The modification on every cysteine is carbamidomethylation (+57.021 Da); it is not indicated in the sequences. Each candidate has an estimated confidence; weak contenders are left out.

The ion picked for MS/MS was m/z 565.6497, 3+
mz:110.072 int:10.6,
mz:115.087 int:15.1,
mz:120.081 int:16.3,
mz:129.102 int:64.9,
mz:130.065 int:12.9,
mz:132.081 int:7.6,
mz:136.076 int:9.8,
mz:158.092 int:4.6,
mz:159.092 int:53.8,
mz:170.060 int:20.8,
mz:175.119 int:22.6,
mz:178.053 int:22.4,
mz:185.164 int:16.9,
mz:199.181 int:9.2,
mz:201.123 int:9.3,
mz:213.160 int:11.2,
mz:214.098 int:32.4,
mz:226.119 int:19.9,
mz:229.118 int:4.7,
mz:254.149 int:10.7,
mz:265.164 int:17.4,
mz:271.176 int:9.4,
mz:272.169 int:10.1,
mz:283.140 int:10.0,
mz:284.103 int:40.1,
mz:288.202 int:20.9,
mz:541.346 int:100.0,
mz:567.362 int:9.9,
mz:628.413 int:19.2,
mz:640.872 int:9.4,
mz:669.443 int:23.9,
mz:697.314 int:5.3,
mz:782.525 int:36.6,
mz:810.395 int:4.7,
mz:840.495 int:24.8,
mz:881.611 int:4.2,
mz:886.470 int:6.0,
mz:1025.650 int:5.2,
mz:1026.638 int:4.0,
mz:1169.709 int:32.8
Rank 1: WNPQGSGSVLKPGVLR - 90%
PTMs: none
Calculated monoisotopic mass: 1693.9264 Da
Precursor mass error: +0.5 ppm
Intensity explained: 56%
Bond coverage: 7 of 15
From protein: B-cell receptor CD22 (Cd22, P35329)
Protein positions: 477-492
Precursor neutral mass: 1693.927 Da
Residues whose order the peaks leave open: W1-Q4, G5-S6, G7-V9, P12-V14
Peak annotations: 541.346 (y5+), 159.092 (imm W), 284.103 (b2-NH3+), 782.525 (y7+), 1169.709 (y12+), 669.443 (y6+), 175.119 (y1+), 288.202 (y2+), 226.119 (int(PQ)), 185.164 (int(VL-CO)), 213.160 (int(VL)), 254.149 (int(PGV)), 283.140 (int(PQG)), 640.872 (y13-NH3++), 271.176 (y5++), 1025.650 (y10+), 158.092 (y1-NH3+)

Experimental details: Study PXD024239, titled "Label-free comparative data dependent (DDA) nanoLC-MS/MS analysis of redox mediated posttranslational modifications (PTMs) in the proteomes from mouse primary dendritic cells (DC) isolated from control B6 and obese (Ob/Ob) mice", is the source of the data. Sampled organism(s): Mus musculus. The protein sample was treated with trypsin for digestion. MS used: Q Exactive HF.